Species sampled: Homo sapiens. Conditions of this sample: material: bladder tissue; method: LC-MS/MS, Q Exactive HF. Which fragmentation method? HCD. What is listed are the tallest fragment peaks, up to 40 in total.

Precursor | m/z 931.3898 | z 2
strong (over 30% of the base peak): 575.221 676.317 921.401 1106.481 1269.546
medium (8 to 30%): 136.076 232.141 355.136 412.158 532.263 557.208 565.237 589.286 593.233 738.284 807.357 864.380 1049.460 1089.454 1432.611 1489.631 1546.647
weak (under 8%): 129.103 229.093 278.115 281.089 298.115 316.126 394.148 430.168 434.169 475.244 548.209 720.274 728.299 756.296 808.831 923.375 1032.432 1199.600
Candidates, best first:
1. GGGGSGGYYGQGGMSGGGWRG (confidence 0.99)
Chemical formula: C77H108N26O27S
Error: +2.8 ppm
Bonds covered: 15 of 20
Precursor neutral mass: 1860.765 Da
Order not fixed by the main ion series: G18-W19, R20-G21
Matched peaks: 1106.481 y12 | 921.401 y10 | 1269.546 y13 | 676.317 y7 | 575.221 b8-H2O | 1049.460 y11 | 589.286 y6 | 864.380 y9 | 412.158 b7-H2O | 1432.611 y14 | 136.076 imm. Y | 232.141 y2 | 565.237 a8 | 738.284 b9-H2O | 1489.631 y15 | 807.357 y8 | 1546.647 y16 | 532.263 y5 | 593.233 b8 | 355.136 b6-H2O | 1089.454 y12-NH3 | 808.831 y17-NH3++ | 728.299 a9 | 298.115 b5-H2O | 756.296 b9 | 316.126 b5 | 229.093 b4 | 430.168 b7 | 278.115 internal GGY | 475.244 y4 | 1032.432 y11-NH3